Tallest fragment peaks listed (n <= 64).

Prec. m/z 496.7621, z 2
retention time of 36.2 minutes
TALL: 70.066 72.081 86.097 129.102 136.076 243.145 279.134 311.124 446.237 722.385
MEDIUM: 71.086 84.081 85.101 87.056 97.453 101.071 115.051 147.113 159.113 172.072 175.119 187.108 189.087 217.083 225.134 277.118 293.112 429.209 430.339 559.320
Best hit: GGGVYLNNAK
Confidence: 0.99
Mods: none; Monoisotopic mass: 991.5087 Da; Precursor error: +1.0 ppm; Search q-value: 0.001; Measured neutral mass: 991.510 Da; Stretches of unproven order: N7-A9
What each peak is: 147.113 = y1; 446.237 = y4; 559.320 = y5; 722.385 = y6; 115.051 = b2; 172.072 = b3; 129.102 = y1-H2O; 429.209 = y4-NH3; 87.056 = a2; 72.081 = Imm-V; 84.081 = Imm-K-NH3; 86.097 = Imm-L/I; 136.076 = Imm-Y

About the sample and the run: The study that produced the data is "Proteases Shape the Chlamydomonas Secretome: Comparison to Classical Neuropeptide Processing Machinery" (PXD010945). The sample comes from Chlamydomonas reinhardtii. Sample details: material: soluble secretome of mating gametes; extract: SDS-PAGE gel slice, tryptic digest. The proteins underwent trypsin digestion. The instrument in this experiment was Orbitrap Fusion.